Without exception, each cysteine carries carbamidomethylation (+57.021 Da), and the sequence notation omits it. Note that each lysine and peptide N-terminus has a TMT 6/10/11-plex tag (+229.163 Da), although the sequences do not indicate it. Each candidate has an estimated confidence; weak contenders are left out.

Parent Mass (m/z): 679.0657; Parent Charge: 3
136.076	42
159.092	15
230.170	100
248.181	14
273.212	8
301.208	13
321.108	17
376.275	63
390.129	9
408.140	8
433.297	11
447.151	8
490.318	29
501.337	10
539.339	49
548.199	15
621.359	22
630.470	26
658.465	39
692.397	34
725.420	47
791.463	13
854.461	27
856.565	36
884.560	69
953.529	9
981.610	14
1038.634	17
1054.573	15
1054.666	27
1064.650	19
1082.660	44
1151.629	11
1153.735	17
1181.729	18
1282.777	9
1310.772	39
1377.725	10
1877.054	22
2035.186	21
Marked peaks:
intact tag: 230.170
b4: 884.560
y1: 376.275
y2: 539.339
y3: 725.420
b6: 1082.660
imm. Y: 136.076
b8: 1310.772
b2: 658.465
a4: 856.565
y4: 854.461
a6: 1054.666
a2: 630.470
p: 2035.186
b6-H2O: 1064.650
b7: 1181.729
a7: 1153.735
imm. W: 159.092
y6: 1054.573
b5: 981.610
b1: 301.208
y7: 1151.629
y9: 1377.725
y5: 953.529
a8: 1282.777
a1: 273.212
Peptide matches:
  AKPQ[+0.9840]PTVEWYK | 0.95
Modifications: deamidation on Q4
Molecular formula: C88[13C]12H154N17[15N]3O24
Precursor error: -0.3 ppm
Cleavages seen: 9 of 10
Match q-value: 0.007
Order not shown by the fragments: P3-Q4

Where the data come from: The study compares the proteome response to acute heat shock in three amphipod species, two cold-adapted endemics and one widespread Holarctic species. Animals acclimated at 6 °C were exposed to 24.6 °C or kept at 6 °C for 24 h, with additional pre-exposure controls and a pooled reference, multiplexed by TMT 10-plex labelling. Recorded for this sample: organism: Eulimnogammarus cyaneus; material: whole body; mixed conditions: heat shock (24.6 °C, 24 h), control 6 °C before and after exposition, pooled reference. The sample was digested using trypsin. MS instrument: Q Exactive. The software merged each recognised isotope cluster into one peak at charge 1.